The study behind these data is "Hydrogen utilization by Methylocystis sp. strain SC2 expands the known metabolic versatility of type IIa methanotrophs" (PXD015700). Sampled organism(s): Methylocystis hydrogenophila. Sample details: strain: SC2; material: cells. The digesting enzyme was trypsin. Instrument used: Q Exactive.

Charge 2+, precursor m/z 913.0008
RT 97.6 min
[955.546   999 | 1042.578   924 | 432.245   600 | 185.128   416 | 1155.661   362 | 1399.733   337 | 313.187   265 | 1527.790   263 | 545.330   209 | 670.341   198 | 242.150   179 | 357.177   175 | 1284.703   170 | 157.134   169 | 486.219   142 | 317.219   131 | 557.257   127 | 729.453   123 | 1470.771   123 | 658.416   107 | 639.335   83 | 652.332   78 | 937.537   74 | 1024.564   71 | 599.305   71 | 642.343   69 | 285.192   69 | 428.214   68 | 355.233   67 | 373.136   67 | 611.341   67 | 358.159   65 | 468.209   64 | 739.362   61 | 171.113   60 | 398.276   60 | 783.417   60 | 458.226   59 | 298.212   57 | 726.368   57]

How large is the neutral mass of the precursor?
The m/z less the proton mass (1.00728), all multiplied by 2, is 1823.987 Da.

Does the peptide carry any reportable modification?
No modification to report.

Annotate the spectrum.
y3 +GIK (317.219), y4 +D (432.245), y5 +I (545.330), y6 +L (658.416), y7 +A (729.453), y9 +PE (955.546), y10 +S (1042.578), y11 +L (1155.661), y12 +E (1284.703), y13 +D (1399.733), y14 +A (1470.771), y15 +G (1527.790), b2 +IA (185.128), b3 +L (298.212), b4 +G (355.233), b7 +ADE (670.341), b8 +L (783.417), y9-18 (937.537), y10-18 (1024.564), b7-18 (652.332), a2 (157.134), a7 (642.343), internal LG (171.113), internal ALG (242.150), internal ALGA (313.187), internal LGAD (357.177), internal DEL (358.159), internal GADE (373.136), internal PEALID (639.335)

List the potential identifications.
IALGADELSPEALIDGIK
Probability correct: 99%

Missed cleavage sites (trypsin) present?
No site was missed.